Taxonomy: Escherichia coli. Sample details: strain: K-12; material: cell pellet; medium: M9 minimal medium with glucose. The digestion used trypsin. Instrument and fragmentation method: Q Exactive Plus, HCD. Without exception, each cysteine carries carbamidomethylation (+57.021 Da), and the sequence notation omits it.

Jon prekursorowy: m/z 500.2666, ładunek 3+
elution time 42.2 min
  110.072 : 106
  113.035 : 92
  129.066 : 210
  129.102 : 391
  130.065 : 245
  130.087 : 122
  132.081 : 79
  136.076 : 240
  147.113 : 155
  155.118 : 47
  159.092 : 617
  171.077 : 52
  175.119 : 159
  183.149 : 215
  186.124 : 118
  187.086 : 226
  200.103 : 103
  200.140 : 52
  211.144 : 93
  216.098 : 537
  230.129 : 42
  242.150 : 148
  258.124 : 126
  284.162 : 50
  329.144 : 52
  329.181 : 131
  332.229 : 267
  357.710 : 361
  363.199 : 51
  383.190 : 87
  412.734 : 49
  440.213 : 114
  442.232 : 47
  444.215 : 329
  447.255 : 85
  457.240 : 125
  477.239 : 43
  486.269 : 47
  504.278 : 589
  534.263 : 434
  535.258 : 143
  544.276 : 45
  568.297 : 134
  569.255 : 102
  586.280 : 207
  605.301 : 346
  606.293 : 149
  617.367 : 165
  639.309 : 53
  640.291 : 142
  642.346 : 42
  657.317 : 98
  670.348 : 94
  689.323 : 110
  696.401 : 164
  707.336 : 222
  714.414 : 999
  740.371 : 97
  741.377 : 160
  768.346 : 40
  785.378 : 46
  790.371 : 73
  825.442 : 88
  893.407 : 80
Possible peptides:
#1 TNLQEAQPLGN(+0.98)GKK | 0.90
Formula: C63H107N19O23
Bonds covered: 11 of 13
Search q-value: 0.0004
Organism: Escherichia coli
Order not shown by the fragments: T1-N2, G12-K13
Matched peaks: 147.113 = y1 | 332.229 = y3 | 447.255 = y4 | 504.278 = y5 | 617.367 = y6 | 714.414 = y7 | 357.710 = y7^2 | 642.346 = y12^2 | 216.098 = b2 | 329.181 = b3 | 457.240 = b4 | 586.280 = b5 | 657.317 = b6 | 785.378 = b7 | 129.102 = y1-H2O | 130.087 = y1-NH3 | 825.442 = y8-NH3 | 440.213 = b4-NH3 | 569.255 = b5-NH3 | 639.309 = b6-H2O | 640.291 = b6-NH3 | 768.346 = b7-NH3 | 183.149 = int. PL-CO | 186.124 = int. GK | 200.103 = int. AQ | 211.144 = int. PL | 242.150 = int. LQ | 329.144 = int. QEA | 383.190 = int. PLGN(+0.98) | 442.232 = int. LQEA